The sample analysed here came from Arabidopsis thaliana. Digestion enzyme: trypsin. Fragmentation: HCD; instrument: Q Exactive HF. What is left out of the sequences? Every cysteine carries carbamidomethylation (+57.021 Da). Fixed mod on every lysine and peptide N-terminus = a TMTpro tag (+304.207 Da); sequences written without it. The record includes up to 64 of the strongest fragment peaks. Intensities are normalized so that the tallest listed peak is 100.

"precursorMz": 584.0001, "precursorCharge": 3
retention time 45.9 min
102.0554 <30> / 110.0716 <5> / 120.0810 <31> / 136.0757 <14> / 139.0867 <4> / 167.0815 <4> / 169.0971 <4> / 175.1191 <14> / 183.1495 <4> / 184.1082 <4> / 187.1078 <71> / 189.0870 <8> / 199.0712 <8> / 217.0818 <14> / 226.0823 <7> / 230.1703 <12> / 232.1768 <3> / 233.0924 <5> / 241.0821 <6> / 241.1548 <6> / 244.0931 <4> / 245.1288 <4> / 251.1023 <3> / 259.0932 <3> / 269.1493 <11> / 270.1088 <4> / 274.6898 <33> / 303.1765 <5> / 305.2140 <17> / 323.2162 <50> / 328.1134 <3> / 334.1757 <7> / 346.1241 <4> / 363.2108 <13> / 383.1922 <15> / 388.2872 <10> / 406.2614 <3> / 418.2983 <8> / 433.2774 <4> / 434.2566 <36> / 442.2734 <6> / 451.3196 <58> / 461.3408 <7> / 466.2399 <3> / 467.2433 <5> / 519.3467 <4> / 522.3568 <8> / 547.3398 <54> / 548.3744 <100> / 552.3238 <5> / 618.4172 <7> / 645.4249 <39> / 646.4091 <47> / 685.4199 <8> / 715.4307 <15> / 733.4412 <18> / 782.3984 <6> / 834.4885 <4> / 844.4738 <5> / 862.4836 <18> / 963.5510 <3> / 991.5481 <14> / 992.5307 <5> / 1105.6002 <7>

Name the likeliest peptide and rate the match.
ELVSEENPPK - near certain

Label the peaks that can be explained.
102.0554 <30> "E immonium" / 110.0716 <5> "none" / 120.0810 <31> "none" / 136.0757 <14> "none" / 139.0867 <4> "none" / 167.0815 <4> "none" / 169.0971 <4> "internal VS-H2O" / 175.1191 <14> "none" / 183.1495 <4> "none" / 184.1082 <4> "none" / 187.1078 <71> "internal VS" / 189.0870 <8> "internal SE-CO" / 199.0712 <8> "internal SE-H2O" / 217.0818 <14> "internal SE" / 226.0823 <7> "internal EN-H2O" / 230.1703 <12> "none" / 232.1768 <3> "none" / 233.0924 <5> "none" / 241.0821 <6> "internal EE-H2O" / 241.1548 <6> "none" / 244.0931 <4> "internal EN" / 245.1288 <4> "none" / 251.1023 <3> "none" / 259.0932 <3> "internal EE" / 269.1493 <11> "none" / 270.1088 <4> "none" / 274.6898 <33> "y2++" / 303.1765 <5> "none" / 305.2140 <17> "tag ion" / 323.2162 <50> "y3++" / 328.1134 <3> "internal SEE-H2O" / 334.1757 <7> "none" / 346.1241 <4> "internal SEE" / 363.2108 <13> "none" / 383.1922 <15> "none" / 388.2872 <10> "none" / 406.2614 <3> "a1" / 418.2983 <8> "none" / 433.2774 <4> "none" / 434.2566 <36> "b1" / 442.2734 <6> "none" / 451.3196 <58> "y1" / 461.3408 <7> "none" / 466.2399 <3> "none" / 467.2433 <5> "none" / 519.3467 <4> "a2" / 522.3568 <8> "none" / 547.3398 <54> "b2" / 548.3744 <100> "y2" / 552.3238 <5> "none" / 618.4172 <7> "a3" / 645.4249 <39> "y3" / 646.4091 <47> "b3" / 685.4199 <8> "none" / 715.4307 <15> "b4-H2O" / 733.4412 <18> "b4" / 782.3984 <6> "none" / 834.4885 <4> "a5" / 844.4738 <5> "b5-H2O" / 862.4836 <18> "b5" / 963.5510 <3> "none" / 991.5481 <14> "none" / 992.5307 <5> "none" / 1105.6002 <7> "none"